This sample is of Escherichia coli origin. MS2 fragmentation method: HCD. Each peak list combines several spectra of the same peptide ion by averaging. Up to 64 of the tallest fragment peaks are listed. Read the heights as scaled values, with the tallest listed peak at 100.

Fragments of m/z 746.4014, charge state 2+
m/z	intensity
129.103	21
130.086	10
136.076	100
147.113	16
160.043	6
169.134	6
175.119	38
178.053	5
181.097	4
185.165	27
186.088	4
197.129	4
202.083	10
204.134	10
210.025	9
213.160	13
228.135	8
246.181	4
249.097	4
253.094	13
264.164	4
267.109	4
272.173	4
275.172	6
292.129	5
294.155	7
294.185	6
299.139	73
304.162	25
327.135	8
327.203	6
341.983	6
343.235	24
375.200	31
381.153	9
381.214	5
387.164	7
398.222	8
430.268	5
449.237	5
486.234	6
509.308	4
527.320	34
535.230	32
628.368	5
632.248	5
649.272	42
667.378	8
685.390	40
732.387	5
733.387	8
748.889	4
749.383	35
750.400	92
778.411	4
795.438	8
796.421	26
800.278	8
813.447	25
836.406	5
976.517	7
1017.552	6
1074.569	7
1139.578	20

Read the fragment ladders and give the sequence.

Precursor m/z = 746.4014, charge = 2+, neutral mass = 1490.788 Da.

Reading the y ions from the C-terminus, with water plus a proton (19.018) as the start:
y1 147.113: +128.095 = K
y2 246.181: +99.068 = V
y3 343.235: +97.054 = P
y4 430.268: +87.033 = S
y5 527.320: +97.052 = P
y6 628.368: +101.048 = T
y7 685.390: +57.022 = G
y8 813.447: +128.057 = Q
y9 976.517: +163.070 = Y
y10 1139.578: +163.061 = Y
Beyond the last y ion, up to the whole peptide (MH+): 352.22 = an open gap

Combined: {352.22}YYQGTPSPVK. These steps give only the mass of each gap.

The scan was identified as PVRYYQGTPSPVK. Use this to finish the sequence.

352.22 Da is PVR, whose residues add up to 352.222.
Peptide mass: 1490.788 Da (calculated).

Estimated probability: 0.99
Fragment annotation:
- y(1), 147.113
- y(2), 246.181
- y(3), 343.235
- y(4), 430.268
- y(5), 527.320
- y(6), 628.368
- y(7), 685.390
- y(8), 813.447
- y(9), 976.517
- y(10), 1139.578
- b(2), 197.129
- y(1)-18, 129.103
- y(1)-17, 130.086
- y(5)-18, 509.308
- y(7)-18, 667.378
- y(8)-18, 795.438
- y(8)-17, 796.421
- y(8)-18^2, 398.222
- a(2), 169.134
- internal-PSPV, 381.214
- imm. Y, 136.076